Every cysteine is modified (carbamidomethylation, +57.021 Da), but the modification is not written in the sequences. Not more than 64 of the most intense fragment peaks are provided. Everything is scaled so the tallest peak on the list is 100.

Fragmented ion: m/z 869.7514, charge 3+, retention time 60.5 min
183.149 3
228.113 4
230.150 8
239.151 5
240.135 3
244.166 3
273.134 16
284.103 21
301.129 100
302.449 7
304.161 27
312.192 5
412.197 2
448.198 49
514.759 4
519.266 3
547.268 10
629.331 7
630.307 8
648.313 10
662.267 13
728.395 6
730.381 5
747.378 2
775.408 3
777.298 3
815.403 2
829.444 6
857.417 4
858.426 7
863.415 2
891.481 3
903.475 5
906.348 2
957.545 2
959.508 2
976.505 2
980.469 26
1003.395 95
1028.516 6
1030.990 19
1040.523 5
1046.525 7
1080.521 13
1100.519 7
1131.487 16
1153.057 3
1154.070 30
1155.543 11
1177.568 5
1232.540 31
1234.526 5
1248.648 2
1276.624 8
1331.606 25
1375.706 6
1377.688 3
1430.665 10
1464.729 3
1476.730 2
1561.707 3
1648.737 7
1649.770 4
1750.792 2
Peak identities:
- int(TK), 230.150
- a2, 273.134
- b2, 301.129
- y2, 304.161
- int(TPL), 312.192
- b3, 448.198
- b9-H2O(2+), 514.759
- b4, 547.268
- int(PLTSMV), 629.331
- b5-H2O, 630.307
- b5, 648.313
- y5, 662.267
- y6, 777.298
- y7, 906.348
- b8, 959.508
- y17(2+), 980.469
- y8, 1003.395
- b9-H2O, 1028.516
- y18(2+), 1030.990
- b9, 1046.525
- y19(2+), 1080.521
- y9, 1131.487
- y20(2+), 1154.070
- b10, 1177.568
- y10, 1232.540
- a11, 1248.648
- b11, 1276.624
- y11, 1331.606
- b12, 1375.706
- y12, 1430.665
- b13, 1476.730
- y13, 1561.707
- y14, 1648.737
Suggested sequence: YHFVTPLTSMVVTKPEDNEDER
Estimated probability: 99%
Calculated monoisotopic mass: 2606.2323 Da; Protein match: Inter-alpha-trypsin inhibitor heavy chain H3 (ITIH3, Q06033); Protein positions: 592-613; Species: Homo sapiens

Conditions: Organism of origin: Homo sapiens. Recorded for this sample: material: depleted plasma; time: baseline; treatment: none (pre-treatment); clinical group: axial spondyloarthritis, responder. Digestion: trypsin. Acquired on Q Exactive HF.